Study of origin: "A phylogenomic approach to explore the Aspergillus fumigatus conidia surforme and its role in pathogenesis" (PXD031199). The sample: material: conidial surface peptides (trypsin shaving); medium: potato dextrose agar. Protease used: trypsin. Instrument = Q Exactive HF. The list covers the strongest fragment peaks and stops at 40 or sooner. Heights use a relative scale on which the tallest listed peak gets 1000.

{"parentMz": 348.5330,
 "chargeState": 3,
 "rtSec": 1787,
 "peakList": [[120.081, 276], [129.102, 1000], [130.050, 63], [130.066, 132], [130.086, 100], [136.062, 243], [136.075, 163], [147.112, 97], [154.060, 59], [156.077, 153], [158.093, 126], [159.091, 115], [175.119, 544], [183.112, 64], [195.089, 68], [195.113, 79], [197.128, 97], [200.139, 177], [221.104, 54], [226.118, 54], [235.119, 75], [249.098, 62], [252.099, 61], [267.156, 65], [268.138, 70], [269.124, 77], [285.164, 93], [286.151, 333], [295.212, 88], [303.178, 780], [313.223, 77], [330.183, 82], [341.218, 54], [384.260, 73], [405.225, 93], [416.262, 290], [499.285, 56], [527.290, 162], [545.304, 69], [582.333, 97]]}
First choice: AKIADEIQR - firm
Calculated mass: 1042.5771 Da
Error: +0.1 ppm
Precursor neutral mass: 1042.577 Da
Interpreted peaks:
158.093 y1-17
175.119 y1
183.112 b2-17
200.139 b2
286.151 y2-17
295.212 b3-18
303.178 y2
313.223 b3
384.260 b4
416.262 y3
499.285 b5
527.290 y4-18
545.304 y4